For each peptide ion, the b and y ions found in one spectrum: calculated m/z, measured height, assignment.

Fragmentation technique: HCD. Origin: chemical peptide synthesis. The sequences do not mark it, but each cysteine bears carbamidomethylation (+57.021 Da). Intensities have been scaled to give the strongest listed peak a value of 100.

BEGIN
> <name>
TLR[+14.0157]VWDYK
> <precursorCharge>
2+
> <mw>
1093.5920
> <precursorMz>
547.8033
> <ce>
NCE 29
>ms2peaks
mz:147.113 int:17 y(1)
mz:310.176 int:63 y(2)
mz:393.219 int:2 b(6) 2+
mz:425.203 int:2 y(3)
mz:484.324 int:2 b(4)
mz:670.404 int:3 b(5)
mz:710.351 int:2 y(5)
mz:785.430 int:100 b(6)
mz:948.494 int:16 b(7)
END

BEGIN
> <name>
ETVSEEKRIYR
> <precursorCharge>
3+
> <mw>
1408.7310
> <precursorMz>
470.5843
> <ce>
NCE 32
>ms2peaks
mz:175.119 int:8 y(1)
mz:231.098 int:2 b(2)
mz:338.182 int:1 y(2)
mz:368.235 int:12 y(5) 2+
mz:432.756 int:11 y(6) 2+
mz:451.266 int:1 y(3)
mz:497.277 int:15 y(7) 2+
mz:540.793 int:100 y(8) 2+
mz:590.328 int:43 y(9) 2+
mz:640.852 int:9 y(10) 2+
END

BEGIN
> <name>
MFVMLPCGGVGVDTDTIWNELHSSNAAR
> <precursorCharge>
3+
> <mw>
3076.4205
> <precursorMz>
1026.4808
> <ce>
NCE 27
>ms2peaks
mz:175.119 int:1 y(1)
mz:279.116 int:8 b(2)
mz:378.185 int:20 b(3)
mz:509.225 int:9 b(4)
mz:518.268 int:1 y(5)
mz:605.300 int:3 y(6)
mz:622.309 int:7 b(5)
mz:855.443 int:2 y(8)
mz:915.424 int:1 y(16) 2+
mz:984.486 int:1 y(9)
mz:993.469 int:7 y(18) 2+
mz:1043.003 int:1 y(19) 2+
mz:1071.514 int:2 y(20) 2+
mz:1098.529 int:2 y(10)
mz:1100.025 int:6 y(21) 2+
mz:1180.040 int:4 y(22) 2+
mz:1228.567 int:100 y(23) 2+
mz:1284.608 int:4 y(11)
mz:1285.109 int:10 y(24) 2+
mz:1350.629 int:4 y(25) 2+
mz:1498.740 int:2 y(13)
mz:1714.814 int:1 y(15)
END

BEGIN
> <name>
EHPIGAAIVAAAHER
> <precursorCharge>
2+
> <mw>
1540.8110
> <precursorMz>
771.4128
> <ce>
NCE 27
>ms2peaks
mz:175.119 int:4 y(1)
mz:267.109 int:93 b(2)
mz:364.162 int:7 b(3)
mz:441.220 int:4 y(3)
mz:477.246 int:7 b(4)
mz:512.258 int:5 y(4)
mz:533.294 int:5 y(11) 2+
mz:534.267 int:4 b(5)
mz:583.295 int:7 y(5)
mz:605.304 int:5 b(6)
mz:638.362 int:100 y(13) 2+
mz:654.332 int:13 y(6)
mz:676.341 int:5 b(7)
mz:706.891 int:11 y(14) 2+
mz:753.400 int:20 y(7)
mz:789.425 int:4 b(8)
mz:866.484 int:13 y(8)
mz:888.494 int:2 b(9)
mz:937.521 int:16 y(9)
mz:1008.559 int:7 y(10)
mz:1065.580 int:31 y(11)
mz:1178.664 int:7 y(12)
mz:1275.717 int:78 y(13)
END

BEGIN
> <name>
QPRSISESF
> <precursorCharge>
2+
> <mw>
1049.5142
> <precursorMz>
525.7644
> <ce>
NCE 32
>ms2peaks
mz:166.086 int:100 y(1)
mz:253.118 int:68 y(2)
mz:443.225 int:22 b(8) 2+
mz:469.252 int:3 b(4)
mz:582.336 int:7 b(5)
mz:669.368 int:12 b(6)
mz:798.410 int:48 b(7)
mz:825.410 int:4 y(7)
mz:885.442 int:26 b(8)
mz:922.463 int:5 y(8)
END

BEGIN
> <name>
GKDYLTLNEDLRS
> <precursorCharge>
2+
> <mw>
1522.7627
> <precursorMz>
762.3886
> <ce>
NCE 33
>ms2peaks
mz:106.050 int:2 y(1)
mz:186.124 int:33 b(2)
mz:262.151 int:7 y(2)
mz:301.151 int:42 b(3)
mz:375.235 int:85 y(3)
mz:396.219 int:3 b(7) 2+
mz:464.214 int:39 b(4)
mz:490.262 int:12 y(4)
mz:577.298 int:15 b(5)
mz:619.305 int:10 y(5)
mz:678.346 int:4 b(6)
mz:709.867 int:2 b(12) 2+
mz:733.348 int:36 y(6)
mz:791.430 int:3 b(7)
mz:846.432 int:41 y(7)
mz:947.479 int:100 y(8)
mz:1060.563 int:59 y(9)
mz:1149.542 int:3 b(10)
mz:1223.627 int:43 y(10)
mz:1338.654 int:25 y(11)
END

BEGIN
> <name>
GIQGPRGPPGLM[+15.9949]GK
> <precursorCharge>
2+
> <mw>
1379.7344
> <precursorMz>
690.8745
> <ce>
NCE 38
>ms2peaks
mz:147.113 int:36 y(1)
mz:171.113 int:23 b(2)
mz:204.134 int:100 y(2)
mz:299.171 int:11 b(3)
mz:351.170 int:36 y(3)
mz:356.193 int:9 b(4)
mz:459.251 int:13 b(10) 2+
mz:464.254 int:6 y(4)
mz:541.792 int:5 y(11) 2+
mz:605.822 int:6 y(12) 2+
mz:609.347 int:15 b(6)
mz:618.328 int:6 y(6)
mz:666.368 int:22 b(7)
mz:715.381 int:6 y(7)
mz:763.421 int:10 b(8)
mz:772.402 int:5 y(8)
mz:860.474 int:13 b(9)
mz:917.495 int:87 b(10)
mz:1030.579 int:87 b(11)
mz:1082.578 int:9 y(11)
mz:1177.615 int:8 b(12)
mz:1234.636 int:6 b(13)
END

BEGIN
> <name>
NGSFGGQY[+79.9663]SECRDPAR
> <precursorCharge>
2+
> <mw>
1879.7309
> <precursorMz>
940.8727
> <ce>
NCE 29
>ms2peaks
mz:172.072 int:2 b(2)
mz:175.119 int:10 y(1)
mz:259.104 int:2 b(3)
mz:343.209 int:100 y(3)
mz:458.236 int:3 y(4)
mz:614.337 int:1 y(5)
mz:709.780 int:6 y(11) 2+
mz:738.290 int:10 y(12) 2+
mz:774.368 int:4 y(6)
mz:811.825 int:8 y(13) 2+
mz:855.341 int:15 y(14) 2+
mz:883.851 int:12 y(15) 2+
mz:891.303 int:2 b(8)
mz:990.442 int:2 y(8)
mz:1107.378 int:1 b(10)
mz:1233.472 int:1 y(9)
mz:1423.510 int:2 b(12)
mz:1475.573 int:2 y(12)
mz:1538.537 int:36 b(13)
mz:1706.626 int:1 b(15)
END